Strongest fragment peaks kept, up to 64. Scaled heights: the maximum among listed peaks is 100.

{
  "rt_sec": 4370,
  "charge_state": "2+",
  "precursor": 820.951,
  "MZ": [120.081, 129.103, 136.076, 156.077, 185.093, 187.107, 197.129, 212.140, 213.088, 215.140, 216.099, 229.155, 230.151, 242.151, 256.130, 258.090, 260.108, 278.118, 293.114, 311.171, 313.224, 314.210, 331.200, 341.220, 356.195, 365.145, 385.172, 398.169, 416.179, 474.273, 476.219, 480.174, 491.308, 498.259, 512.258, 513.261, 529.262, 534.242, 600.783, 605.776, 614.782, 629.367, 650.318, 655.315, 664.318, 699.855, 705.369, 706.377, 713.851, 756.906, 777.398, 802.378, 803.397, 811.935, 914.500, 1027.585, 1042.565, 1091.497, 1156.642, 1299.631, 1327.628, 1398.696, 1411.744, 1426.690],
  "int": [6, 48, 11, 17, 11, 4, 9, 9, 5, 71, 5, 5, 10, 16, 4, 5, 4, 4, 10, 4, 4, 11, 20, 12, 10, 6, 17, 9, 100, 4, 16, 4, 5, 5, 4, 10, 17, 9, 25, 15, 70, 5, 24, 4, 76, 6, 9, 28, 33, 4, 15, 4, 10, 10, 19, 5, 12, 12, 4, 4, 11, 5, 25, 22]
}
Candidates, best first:
* KTPSAEIGIDLANPSK (confidence 90%)
PTMs: none; Molecular formula: C71H121N19O25; Source protein: Uncharacterized protein (NEMVEDRAFT_v1g236748, A7RYG0); Species: Nematostella vectensis; Order not shown by the fragments: P3-A5, G8-D10, L11-N13, P14-K16
Ion assignments:
129.103 → y1-H2O+
706.377 → y14++
1411.744 → y14+
331.200 → y3+
914.500 → y9+
230.151 → b2+
811.935 → prec-H2O++
212.140 → b2-H2O+
1027.585 → y10+
629.367 → y6+
498.259 → b10-NH3++
1156.642 → y11+
756.906 → y15++

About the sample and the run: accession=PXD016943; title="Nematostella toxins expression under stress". The sample comes from Nematostella vectensis. Sample details: material: whole polyps (3 females pooled); strain: North Carolina population; treatment: control (20 °C, normal conditions). The sample was digested using trypsin. Instrument and fragmentation method: Q Exactive, HCD.